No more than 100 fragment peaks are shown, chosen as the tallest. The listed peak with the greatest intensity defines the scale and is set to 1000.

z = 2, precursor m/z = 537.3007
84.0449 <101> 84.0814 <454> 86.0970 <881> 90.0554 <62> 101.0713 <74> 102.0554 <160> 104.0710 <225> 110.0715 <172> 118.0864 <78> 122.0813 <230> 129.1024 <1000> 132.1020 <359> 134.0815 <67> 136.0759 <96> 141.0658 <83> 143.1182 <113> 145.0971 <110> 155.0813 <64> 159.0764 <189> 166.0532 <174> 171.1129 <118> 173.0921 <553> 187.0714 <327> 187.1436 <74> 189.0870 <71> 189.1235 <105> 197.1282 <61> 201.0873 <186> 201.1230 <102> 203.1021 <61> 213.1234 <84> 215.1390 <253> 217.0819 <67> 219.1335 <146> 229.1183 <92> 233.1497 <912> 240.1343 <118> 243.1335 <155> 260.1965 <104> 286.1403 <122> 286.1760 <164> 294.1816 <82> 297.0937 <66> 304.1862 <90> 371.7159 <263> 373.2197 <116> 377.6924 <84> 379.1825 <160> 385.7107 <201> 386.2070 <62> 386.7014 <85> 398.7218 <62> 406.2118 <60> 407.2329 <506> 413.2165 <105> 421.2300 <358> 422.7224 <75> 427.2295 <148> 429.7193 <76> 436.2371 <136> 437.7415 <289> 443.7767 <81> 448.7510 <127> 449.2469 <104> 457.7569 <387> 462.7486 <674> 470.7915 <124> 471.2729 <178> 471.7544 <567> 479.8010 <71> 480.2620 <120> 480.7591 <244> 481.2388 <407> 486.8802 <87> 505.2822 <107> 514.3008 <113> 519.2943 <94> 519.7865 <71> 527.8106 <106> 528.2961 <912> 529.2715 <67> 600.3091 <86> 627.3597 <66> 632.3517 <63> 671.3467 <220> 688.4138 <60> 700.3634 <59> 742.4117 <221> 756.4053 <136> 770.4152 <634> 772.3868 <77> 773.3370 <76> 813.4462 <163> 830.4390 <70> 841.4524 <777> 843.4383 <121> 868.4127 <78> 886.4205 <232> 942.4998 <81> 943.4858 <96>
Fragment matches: 528.30 is precursor-H2O++; 233.15 is y2; 86.10 is imm. L/I; 841.45 is b8; 462.75 is b9-H2O++; 770.42 is b7; 471.75 is b9++; 173.09 is int(AT); 84.08 is imm. K-NH3; 132.10 is y1; 421.23 is b8++; 187.07 is b2; 215.14 is y2-H2O; 671.35 is b6; 385.71 is b7++; 159.08 is a2; 201.09 is int(EA); 286.18 is y3-H2O; 102.06 is imm. E; 171.11 is int(AV); 143.12 is int(AV-CO); 145.10 is int(AT-CO); 84.04 is imm. E-H2O; 304.19 is y3; 600.31 is b5; 942.50 is b9; 155.08 is int(AT-H2O)
Candidate: GERKEAVATL
ID confidence: high, 99%
Mods: none | Molecular formula: C45H80N14O16 | Calculated monoisotopic mass: 1072.5877 Da | Intensity explained: 49% | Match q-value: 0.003 | Neutral mass: 1072.587 Da | Order not shown by the fragments: G1-E2, R3-E5

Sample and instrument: Species: Homo sapiens. Conditions of this sample: strain: HMy2.C1R transfected with HLA-B*40:02; material: B lymphoblastoid cells; extract: HLA class I-bound peptides (W6/32 immunoaffinity, acid elution). Protease treatment was omitted before the peptides were measured. The instrument in this experiment was Q Exactive; ions were fragmented by HCD.